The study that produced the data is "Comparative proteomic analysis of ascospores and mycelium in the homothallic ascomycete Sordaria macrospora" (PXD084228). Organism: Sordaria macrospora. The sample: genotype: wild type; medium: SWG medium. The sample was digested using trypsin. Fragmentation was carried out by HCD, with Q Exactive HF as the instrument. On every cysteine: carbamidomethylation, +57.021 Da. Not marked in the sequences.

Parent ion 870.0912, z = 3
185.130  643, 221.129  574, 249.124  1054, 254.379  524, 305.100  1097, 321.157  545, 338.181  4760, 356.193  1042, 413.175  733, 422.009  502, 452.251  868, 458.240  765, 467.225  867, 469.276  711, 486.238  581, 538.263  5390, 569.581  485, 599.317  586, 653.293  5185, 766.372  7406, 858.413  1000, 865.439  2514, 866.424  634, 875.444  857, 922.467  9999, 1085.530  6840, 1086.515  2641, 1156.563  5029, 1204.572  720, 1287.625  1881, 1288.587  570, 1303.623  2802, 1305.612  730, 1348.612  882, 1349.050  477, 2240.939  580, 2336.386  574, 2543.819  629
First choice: LAGNLFCVGSGQTFAYGVLDAEYR
How sure: 99%
Modifications: only the fixed ones; Molecular formula: C117H174N30O36S; Calculated mass: 2607.2428 Da; Error: +3.4 ppm; Intensity explained: 85%; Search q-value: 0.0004; Protein's organism: Sordaria macrospora; Neutral mass: 2607.252 Da
What each peak is: b2 185.130, TF-CO internal 221.129, TF internal 249.124, y2-NH3 321.157, y2 338.181, b4 356.193, b5-NH3 452.251, y3 467.225, b5 469.276, y4 538.263, b6-NH3 599.317, y5 653.293, y6 766.372, b8-NH3 858.413, y7 865.439, b8 875.444, y8 922.467, y9 1085.530, y10 1156.563, b12 1204.572, b13-H2O 1287.625, b13-NH3 1288.587, y11 1303.623, b13 1305.612